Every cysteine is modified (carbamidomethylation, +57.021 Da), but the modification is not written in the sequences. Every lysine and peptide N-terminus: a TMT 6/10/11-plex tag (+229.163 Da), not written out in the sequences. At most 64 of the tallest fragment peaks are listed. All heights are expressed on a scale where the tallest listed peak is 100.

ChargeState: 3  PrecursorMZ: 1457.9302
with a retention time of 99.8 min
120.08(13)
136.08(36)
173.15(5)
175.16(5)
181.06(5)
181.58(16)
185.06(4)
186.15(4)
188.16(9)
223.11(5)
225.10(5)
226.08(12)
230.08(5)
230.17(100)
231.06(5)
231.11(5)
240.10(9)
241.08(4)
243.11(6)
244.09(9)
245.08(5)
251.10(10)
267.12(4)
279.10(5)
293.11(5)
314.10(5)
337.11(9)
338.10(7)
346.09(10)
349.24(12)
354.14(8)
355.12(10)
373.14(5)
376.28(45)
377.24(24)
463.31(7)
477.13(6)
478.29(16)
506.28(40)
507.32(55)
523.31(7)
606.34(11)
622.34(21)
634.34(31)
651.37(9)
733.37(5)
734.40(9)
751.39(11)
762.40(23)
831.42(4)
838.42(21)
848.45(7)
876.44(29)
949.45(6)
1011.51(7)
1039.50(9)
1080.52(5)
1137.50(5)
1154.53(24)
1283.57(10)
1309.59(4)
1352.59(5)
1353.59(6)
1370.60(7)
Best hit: FEQQNYDESYMDDDYEQNEEFNDNNQSEDMK (99%)
Modified residues: only the fixed ones | Error: -0.1 ppm | Intensity explained: 84% | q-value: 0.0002 | Taxon: Plasmodium falciparum | Order taken from the database: Y10-N22, D23-N24, N25-Q26
Peak identities: {"230.17": "intact tag", "507.32": "y2", "376.28": "y1", "506.28": "b2", "136.08": "immonium Y", "634.34": "b3", "876.44": "b5", "1154.53": "b7", "377.24": "b1", "762.40": "b4", "838.42": "y5", "622.34": "y3", "478.29": "a2", "120.08": "immonium F", "226.08": "NE-H2O internal", "349.24": "a1", "751.39": "y4", "606.34": "a3", "355.12": "NEE-H2O internal", "346.09": "DDD internal", "251.10": "SY internal", "1283.57": "b8", "734.40": "a4", "1039.50": "b6", "244.09": "NE internal", "1011.51": "a6", "848.45": "a5", "1370.60": "b9", "949.45": "y6-NH3", "477.13": "MDDD internal", "1353.59": "b9-H2O isotope", "243.11": "QN internal", "293.11": "YE internal", "373.14": "NEE internal", "1137.50": "b7-NH3", "245.08": "DE internal", "1352.59": "b9-H2O", "223.11": "SY-CO internal", "733.37": "y4-H2O", "230.08": "ND internal", "279.10": "YD internal", "231.06": "DD internal", "1080.52": "y7", "1309.59": "y9"}

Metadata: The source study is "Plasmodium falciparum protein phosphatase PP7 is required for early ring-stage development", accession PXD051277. The sample was prepared from Plasmodium falciparum 3D7. Recorded for this sample: strain: 3D7 DiCre PP7-HA:loxP; material: schizonts (saponin-lysed parasite pellet); medium: RPMI 1640 with Albumax II in human erythrocytes; extract: SMOAC phosphopeptide enrichment, basic reversed-phase fractionation; tmt channels: vehicle (DMSO) vs rapamycin-induced PP7 disruption, 5 each; fraction: fraction 4. Digestion of the proteins employed trypsin. Spectra from Orbitrap Eclipse, fragmentation method HCD.